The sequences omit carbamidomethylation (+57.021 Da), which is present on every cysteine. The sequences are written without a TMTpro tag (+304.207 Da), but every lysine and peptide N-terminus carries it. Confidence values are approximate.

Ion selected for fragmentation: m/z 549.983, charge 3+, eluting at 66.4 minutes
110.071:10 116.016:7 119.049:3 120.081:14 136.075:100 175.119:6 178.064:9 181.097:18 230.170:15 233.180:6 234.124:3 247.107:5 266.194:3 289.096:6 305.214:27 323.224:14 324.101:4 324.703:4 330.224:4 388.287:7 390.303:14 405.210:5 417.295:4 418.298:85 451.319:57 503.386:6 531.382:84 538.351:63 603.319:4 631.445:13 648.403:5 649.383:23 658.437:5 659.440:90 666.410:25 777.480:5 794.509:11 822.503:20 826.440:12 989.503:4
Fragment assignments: 451.319 [y1 +K]; 538.351 [y2 +S]; 666.410 [y3 +Q]; 826.440 [y4 +C]; 989.503 [y5 +Y]; 418.298 [b1 +L]; 531.382 [b2 +I]; 659.440 [b3 +Q]; 822.503 [b4 +Y]; 648.403 [y3-H2O]; 649.383 [y3-NH3]; 324.703 [y3-H2O^2]; 405.210 [y4-NH3^2]; 390.303 [a1]; 503.386 [a2]; 631.445 [a3]; 794.509 [a4]; 289.096 [int. CQ]; 324.101 [int. YC]; 136.075 [Imm-Y]; 305.214 [whole tag]
Ranking: {"LIQYCQSK": "confident"}
PTMs: only the fixed ones; Calculated monoisotopic mass: 1646.9311 Da; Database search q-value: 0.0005; From protein: Aldo-keto reductase family 1 member B1 (AKR1B1, P15121); Protein positions: 196-203; Species: Homo sapiens; Observed mass: 1646.927 Da; Order taken from the database: none

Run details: The sample was taken from Homo sapiens. Proteins were subjected to digestion with trypsin. For these measurements the instrument was Orbitrap Exploris 480 and fragmentation was done by HCD.